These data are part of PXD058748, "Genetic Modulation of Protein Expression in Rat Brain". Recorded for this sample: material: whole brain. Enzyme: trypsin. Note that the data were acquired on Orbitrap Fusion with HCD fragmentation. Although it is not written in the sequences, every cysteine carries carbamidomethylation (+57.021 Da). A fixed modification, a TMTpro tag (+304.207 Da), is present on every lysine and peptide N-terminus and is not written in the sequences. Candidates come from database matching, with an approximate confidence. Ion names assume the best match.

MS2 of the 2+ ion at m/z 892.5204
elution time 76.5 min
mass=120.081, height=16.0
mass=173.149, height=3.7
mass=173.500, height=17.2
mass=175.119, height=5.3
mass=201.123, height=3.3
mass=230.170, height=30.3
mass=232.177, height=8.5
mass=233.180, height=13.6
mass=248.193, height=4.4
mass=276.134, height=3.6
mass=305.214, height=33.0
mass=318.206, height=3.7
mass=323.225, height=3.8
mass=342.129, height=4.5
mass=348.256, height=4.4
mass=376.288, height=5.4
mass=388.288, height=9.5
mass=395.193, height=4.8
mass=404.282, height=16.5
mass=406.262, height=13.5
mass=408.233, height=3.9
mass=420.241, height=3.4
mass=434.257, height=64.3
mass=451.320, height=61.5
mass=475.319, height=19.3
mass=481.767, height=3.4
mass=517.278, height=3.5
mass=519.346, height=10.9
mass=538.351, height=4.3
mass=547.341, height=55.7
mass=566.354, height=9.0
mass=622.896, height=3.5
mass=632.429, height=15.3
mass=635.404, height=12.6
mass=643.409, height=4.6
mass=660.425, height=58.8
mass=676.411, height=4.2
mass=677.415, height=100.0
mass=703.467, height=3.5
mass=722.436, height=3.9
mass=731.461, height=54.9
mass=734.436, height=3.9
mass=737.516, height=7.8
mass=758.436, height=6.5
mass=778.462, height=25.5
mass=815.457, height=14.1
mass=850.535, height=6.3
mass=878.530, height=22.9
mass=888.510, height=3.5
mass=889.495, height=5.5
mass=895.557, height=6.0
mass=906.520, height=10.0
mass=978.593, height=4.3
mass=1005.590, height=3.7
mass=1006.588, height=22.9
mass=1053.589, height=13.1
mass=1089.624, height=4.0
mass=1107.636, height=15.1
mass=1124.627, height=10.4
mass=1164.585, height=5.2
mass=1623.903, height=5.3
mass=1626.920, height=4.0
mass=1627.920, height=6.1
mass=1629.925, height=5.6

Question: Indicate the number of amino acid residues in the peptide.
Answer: Residue count: 10.

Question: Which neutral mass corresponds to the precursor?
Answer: 1783.026 Da, where the mass equals 2 times (m/z − 1.00728).

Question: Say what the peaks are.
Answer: imm F (120.081); int. FQ (276.134); intact tag (305.214); a_1 (406.262); b_1 (434.257); y_1 (451.320); a_2 (519.346); b_2 (547.341); a_3 (632.429); b_3 (660.425); y_3 (677.415); a_4 (703.467); b_4 (731.461); y_4 (778.462); a_5 (850.535); b_5 (878.530); y_5-H2O (888.510); y_5-NH3 (889.495); y_5 (906.520); a_6 (978.593); b_6 (1006.588); y_6 (1053.589); b_7-H2O (1089.624); b_7 (1107.636); y_7 (1124.627)

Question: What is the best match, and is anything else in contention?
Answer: ELLAFQTPEK (prob. 90%)

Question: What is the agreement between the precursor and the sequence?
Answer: Theoretical m/z 892.5261; mass error -6.4 ppm.

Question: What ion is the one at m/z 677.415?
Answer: m/z: 677.415 | Ion: y_3 | Description: the last 3 residues (PEK), charge 1+

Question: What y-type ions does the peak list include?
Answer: y1, y3, y4, y5, y6 and y7.